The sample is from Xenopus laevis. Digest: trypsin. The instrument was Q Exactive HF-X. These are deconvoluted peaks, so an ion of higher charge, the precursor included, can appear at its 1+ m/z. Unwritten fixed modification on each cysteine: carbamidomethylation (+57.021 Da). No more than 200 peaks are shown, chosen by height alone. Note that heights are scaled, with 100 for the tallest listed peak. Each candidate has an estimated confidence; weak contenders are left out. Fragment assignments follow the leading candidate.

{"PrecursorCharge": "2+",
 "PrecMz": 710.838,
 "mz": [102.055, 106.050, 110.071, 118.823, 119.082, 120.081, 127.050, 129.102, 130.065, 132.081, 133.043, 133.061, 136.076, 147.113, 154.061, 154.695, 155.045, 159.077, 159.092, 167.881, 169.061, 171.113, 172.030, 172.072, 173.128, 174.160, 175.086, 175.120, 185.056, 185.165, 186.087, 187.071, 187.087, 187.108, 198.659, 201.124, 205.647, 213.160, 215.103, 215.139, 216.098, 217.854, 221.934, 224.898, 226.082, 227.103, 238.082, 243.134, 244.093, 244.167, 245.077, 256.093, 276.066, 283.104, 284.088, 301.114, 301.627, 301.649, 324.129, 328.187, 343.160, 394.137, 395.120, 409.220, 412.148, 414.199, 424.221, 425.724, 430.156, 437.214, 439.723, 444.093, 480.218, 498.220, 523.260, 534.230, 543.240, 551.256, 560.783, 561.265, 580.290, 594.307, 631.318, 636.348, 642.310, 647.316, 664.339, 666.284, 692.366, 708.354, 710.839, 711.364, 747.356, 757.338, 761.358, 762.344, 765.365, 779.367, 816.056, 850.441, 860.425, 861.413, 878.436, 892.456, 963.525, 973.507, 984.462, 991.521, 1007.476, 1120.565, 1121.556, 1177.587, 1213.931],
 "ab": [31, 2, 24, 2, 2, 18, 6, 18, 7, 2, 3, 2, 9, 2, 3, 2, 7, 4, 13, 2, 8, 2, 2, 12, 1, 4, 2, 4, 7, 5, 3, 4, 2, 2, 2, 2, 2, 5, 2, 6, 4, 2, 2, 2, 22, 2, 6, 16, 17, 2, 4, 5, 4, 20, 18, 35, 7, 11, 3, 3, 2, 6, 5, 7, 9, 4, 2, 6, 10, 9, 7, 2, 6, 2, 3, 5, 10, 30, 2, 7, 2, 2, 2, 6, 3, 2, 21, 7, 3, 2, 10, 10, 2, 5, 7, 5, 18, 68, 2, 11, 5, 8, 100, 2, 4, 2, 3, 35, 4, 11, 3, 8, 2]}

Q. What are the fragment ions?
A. 147.113 = y1, 1007.476 = y7, 1120.565 = y8, 560.783 = y8^2, 1177.587 = y9, 244.093 = b2, 301.114 = b3, 414.199 = b4, 551.256 = b5, 129.102 = y1-H2O, 226.082 = b2-H2O, 283.104 = b3-H2O, 284.088 = b3-NH3, 534.230 = b5-NH3, 216.098 = a2, 523.260 = a5, 710.839 = precursor^2, 437.214 = int(EGLH), 102.055 = immonium E, 110.071 = immonium H, 136.076 = immonium Y

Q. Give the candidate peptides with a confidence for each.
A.
1) NEGLHYHIYM[Oxidation]K [98%]

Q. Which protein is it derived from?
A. Endonuclease 8-like 2 (neil2.L, A0A974HKH8), residues 265 to 275.

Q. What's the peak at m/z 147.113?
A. The ion at m/z 147.113 is y1, corresponding to the last residue (K), charge 1+.

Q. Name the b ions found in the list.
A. b2, b3, b4 and b5.

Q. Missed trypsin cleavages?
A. It has none.